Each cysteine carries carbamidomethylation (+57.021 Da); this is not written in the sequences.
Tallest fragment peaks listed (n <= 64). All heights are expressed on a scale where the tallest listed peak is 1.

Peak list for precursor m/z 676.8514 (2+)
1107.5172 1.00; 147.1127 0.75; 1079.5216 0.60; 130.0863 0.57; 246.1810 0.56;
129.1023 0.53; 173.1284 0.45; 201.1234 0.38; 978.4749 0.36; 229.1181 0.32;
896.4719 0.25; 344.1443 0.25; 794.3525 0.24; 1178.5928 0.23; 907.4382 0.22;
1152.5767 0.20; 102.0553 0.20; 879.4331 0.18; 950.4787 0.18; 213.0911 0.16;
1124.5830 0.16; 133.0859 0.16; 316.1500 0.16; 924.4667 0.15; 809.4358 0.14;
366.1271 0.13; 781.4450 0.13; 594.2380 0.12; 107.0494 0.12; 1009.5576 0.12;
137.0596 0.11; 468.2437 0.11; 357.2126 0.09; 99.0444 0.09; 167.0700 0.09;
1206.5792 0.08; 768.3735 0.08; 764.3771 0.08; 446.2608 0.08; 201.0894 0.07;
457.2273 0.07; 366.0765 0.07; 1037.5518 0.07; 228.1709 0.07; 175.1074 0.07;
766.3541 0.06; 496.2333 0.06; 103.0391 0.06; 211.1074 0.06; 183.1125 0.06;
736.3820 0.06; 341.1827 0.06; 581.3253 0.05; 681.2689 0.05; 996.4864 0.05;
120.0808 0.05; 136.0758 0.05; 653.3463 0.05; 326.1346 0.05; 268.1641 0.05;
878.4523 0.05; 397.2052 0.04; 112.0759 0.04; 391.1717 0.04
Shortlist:
1. SLDLDSIIAEVR + a sodium ion in place of a proton (+21.982 Da) (site open), 90%
Measured neutral mass: 1351.688 Da
What each peak is: [(102.0553, "immonium E"), (173.1284, "a(2)"), (183.1125, "b(2)-18"), (201.1234, "b(2)"), (316.1500, "b(3)"), (366.1271, "int DLD[+21.9819]"), (766.3541, "b(7)"), (879.4331, "b(8)"), (907.4382, "y(8)-17"), (924.4667, "y(8)"), (950.4787, "b(9)"), (1037.5518, "y(9)"), (1079.5216, "b(10)"), (1152.5767, "y(10)"), (1178.5928, "b(11)")]

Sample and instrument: The digesting enzyme was trypsin. Instrument: Q Exactive HF (fragmentation by HCD).